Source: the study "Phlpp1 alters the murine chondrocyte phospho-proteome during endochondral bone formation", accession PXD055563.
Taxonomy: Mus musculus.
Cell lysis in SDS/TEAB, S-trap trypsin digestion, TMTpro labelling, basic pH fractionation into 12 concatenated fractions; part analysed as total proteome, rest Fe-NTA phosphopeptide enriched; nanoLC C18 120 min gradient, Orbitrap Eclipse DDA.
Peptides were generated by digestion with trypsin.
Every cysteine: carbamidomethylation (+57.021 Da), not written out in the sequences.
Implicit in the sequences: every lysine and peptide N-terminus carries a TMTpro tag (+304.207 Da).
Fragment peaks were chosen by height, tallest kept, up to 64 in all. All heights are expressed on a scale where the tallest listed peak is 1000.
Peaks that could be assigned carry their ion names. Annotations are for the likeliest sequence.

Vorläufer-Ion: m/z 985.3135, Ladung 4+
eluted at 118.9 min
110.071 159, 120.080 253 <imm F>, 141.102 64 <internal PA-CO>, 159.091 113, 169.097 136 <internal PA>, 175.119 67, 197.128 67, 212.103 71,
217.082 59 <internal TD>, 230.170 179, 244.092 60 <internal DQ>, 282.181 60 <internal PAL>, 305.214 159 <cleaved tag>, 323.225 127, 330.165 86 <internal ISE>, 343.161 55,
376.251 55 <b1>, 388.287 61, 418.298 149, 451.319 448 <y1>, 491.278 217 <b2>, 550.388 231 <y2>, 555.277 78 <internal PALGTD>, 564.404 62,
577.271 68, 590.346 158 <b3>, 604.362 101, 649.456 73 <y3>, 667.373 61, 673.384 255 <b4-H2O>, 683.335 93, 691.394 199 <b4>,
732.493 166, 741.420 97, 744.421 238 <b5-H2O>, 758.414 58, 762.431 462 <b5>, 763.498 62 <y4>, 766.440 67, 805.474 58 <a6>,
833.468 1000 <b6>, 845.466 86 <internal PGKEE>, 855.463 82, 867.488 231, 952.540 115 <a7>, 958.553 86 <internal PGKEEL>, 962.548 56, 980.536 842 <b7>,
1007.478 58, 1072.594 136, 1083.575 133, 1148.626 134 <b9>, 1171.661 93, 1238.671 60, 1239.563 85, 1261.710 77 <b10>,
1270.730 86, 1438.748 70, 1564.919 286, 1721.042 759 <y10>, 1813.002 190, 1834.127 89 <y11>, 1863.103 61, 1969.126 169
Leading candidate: ADVTAAFPALGTDQISELIPGKEELNVVK
Assignment confidence: 99%
Mods: only the fixed ones
Elemental formula: C159[13C]21H296N36[15N]6O54
Explained intensity: 65%
Bond coverage: 15 of 28
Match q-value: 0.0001
Source protein: Eukaryotic translation initiation factor 2D (Eif2d, Q61211)
Organism: Mus musculus
Measured neutral mass: 3937.225 Da
Stretches of unproven order: P8-A9, G11-L18, P20-L25